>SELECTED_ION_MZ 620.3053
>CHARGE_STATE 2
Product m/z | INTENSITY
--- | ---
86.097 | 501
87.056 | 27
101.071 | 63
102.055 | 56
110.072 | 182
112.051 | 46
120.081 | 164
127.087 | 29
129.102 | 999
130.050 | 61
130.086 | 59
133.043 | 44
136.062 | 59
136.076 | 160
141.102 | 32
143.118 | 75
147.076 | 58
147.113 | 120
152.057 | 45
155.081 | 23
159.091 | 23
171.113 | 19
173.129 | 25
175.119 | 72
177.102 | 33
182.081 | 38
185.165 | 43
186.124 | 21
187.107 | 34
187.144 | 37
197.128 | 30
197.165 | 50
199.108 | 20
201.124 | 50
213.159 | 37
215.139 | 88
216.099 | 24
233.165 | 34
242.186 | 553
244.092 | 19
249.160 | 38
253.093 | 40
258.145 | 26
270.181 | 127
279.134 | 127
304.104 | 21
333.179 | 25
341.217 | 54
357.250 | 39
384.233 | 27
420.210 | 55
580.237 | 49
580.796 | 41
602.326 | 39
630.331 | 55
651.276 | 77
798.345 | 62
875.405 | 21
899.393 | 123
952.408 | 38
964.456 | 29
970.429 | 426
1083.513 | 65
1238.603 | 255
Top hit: (+57.02)-VIATFAC(+57.02)SGEK, 0.80
Observed mass: 1238.596 Da
Ion assignments: 129.102 -> a(1), 242.186 -> a(2), 86.097 -> imm. L/I, 970.429 -> y(9), 120.081 -> imm. F, 270.181 -> b(2), 899.393 -> y(8), 147.113 -> y(1), 651.276 -> y(6), 1083.513 -> y(10), 798.345 -> y(7), 130.086 -> y(1)-NH3, 102.055 -> imm. E, 420.210 -> y(4), 341.217 -> b(3), 580.237 -> y(5), 133.043 -> imm. C(cam), 964.456 -> b(9), 258.145 -> y(2)-H2O, 333.179 -> y(3)

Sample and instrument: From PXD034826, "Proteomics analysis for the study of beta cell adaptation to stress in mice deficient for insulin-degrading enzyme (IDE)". The sample was sourced from Mus musculus. Recorded for this sample: strain: NOD; material: pancreatic islets. Enzymatic digestion was performed using trypsin. The instrument in this experiment was timsTOF. The peak lists were processed by MaxQuant, which moves fragments of known charge to their 1+ m/z.